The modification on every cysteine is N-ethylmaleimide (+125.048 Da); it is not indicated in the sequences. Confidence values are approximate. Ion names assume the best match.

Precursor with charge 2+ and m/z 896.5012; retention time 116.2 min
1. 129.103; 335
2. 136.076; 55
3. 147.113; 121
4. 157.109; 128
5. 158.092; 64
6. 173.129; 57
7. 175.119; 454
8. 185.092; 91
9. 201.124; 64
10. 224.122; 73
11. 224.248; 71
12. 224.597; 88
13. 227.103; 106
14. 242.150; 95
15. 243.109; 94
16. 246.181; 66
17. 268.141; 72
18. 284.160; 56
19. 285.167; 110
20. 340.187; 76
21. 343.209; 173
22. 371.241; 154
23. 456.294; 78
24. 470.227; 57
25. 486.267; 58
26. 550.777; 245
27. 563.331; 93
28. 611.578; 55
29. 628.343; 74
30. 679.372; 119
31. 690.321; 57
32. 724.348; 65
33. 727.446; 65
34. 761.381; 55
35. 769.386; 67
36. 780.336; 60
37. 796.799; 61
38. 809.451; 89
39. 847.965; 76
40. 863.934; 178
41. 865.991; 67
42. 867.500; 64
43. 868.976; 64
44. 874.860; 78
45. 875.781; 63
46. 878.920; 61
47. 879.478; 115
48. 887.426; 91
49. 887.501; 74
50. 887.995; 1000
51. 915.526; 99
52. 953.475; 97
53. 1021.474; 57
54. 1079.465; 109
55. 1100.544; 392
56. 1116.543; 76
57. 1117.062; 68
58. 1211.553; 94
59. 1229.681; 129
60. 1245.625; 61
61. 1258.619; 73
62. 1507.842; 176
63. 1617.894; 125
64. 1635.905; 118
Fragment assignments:
157.109 y1-H2O
158.092 y1-NH3
175.119 y1
268.141 b2-NH3
285.167 b2
563.331 y4
679.372 b12²⁺
809.451 b14²⁺
887.501 parent-H2O²⁺
887.995 parent-NH3²⁺
1229.681 b11
1507.842 y13
1617.894 b14
1635.905 y14
Best hit: RQPQALVGIHEQFLR (prob. 0.90)
Mods: none; Molecular formula: C80H130N26O21; Calculated mass: 1790.9904 Da; Precursor mass error: -1.4 ppm; Share of listed intensity explained: 37%; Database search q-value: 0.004; From protein: Cullin-associated NEDD8-dissociated protein 1 (Cand1, Q9VKY2); Location: 721-735; Precursor neutral mass: 1790.988 Da

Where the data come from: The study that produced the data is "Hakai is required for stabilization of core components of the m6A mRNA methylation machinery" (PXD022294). Derived from Drosophila melanogaster. Recorded for this sample: strain: S2R+; material: cells; genotype: control knockdown (lacZ dsRNA). The peptides result from digestion with trypsin. Mass spectrometer Q Exactive Plus, fragmentation HCD.